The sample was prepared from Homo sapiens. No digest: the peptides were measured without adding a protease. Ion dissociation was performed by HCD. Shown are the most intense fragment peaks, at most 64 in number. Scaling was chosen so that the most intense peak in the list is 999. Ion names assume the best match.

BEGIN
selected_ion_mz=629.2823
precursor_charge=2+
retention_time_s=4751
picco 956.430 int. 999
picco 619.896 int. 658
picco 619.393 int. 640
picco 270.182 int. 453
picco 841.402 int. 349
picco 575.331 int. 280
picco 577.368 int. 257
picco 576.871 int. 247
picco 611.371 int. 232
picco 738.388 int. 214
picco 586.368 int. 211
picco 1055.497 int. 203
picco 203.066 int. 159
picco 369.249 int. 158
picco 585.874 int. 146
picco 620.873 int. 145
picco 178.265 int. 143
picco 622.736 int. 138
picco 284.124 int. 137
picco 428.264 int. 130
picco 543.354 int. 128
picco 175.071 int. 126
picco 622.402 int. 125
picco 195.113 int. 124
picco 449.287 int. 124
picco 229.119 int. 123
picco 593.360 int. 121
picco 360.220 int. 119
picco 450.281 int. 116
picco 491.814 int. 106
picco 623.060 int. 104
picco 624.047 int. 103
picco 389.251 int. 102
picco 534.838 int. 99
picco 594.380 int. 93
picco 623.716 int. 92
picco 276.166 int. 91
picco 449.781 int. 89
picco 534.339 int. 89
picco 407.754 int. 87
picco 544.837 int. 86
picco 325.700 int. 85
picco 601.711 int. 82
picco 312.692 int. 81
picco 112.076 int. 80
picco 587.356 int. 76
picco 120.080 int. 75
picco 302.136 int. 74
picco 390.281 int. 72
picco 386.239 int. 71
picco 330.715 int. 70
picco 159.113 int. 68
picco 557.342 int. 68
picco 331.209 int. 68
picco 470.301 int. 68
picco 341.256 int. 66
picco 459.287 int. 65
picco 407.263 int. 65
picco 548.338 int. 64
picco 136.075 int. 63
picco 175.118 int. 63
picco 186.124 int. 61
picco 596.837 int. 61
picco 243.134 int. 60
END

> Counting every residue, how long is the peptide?
10 amino acid residues.

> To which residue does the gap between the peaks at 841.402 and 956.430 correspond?
The observed gap, 115.028, agrees with the residue mass of aspartate (D), 115.027.

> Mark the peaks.
y1 +R 175.12
y2 +T 276.17
y3 +I 389.25
y4 +W 575.33
y5 +Y 738.39
y6 +C 841.40
y7 +D 956.43
y8 +V 1055.50
b2 +DS 203.07
b3 +V 302.14
b3-H2O 284.12
a2 175.07
imm. Y 136.08

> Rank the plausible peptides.
DSVDCYWITR (prob. 99%)